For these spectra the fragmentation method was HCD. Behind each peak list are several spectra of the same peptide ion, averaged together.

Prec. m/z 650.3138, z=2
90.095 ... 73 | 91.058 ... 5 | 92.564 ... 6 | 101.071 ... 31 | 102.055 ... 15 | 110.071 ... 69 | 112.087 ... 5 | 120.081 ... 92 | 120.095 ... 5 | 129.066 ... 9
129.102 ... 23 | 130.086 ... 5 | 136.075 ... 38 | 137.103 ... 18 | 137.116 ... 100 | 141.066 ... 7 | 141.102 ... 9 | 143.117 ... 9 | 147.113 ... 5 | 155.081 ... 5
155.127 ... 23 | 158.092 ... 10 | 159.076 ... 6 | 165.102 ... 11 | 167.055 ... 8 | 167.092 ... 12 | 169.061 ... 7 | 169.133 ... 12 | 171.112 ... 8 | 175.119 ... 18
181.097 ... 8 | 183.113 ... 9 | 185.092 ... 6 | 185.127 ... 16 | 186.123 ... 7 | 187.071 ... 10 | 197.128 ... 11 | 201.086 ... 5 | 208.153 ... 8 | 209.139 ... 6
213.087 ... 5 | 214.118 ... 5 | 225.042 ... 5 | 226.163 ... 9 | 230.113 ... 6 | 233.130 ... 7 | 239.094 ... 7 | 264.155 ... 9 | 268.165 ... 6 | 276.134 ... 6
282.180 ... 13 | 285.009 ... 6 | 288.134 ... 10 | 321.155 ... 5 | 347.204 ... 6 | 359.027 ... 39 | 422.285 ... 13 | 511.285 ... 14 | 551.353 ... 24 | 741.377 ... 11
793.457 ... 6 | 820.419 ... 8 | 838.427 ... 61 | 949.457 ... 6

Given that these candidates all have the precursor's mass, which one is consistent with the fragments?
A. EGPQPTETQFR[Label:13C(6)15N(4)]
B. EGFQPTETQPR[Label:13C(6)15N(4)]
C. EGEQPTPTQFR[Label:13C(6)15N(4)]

Option B. Ion types: b and y; matched: 2 for A, 6 for B and 2 for C.

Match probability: 0.99
Fragment matches: 101.07 [Imm-Q] | 102.06 [a1] | 120.08 [Imm-F] | 159.08 [a2] | 169.06 [b2-H2O] | 185.13 [y1] | 187.07 [b2] | 282.18 [y2] | 511.29 [y4] | 741.38 [y6] | 820.42 [y7-H2O] | 838.43 [y7] | 949.46 [y8-NH3]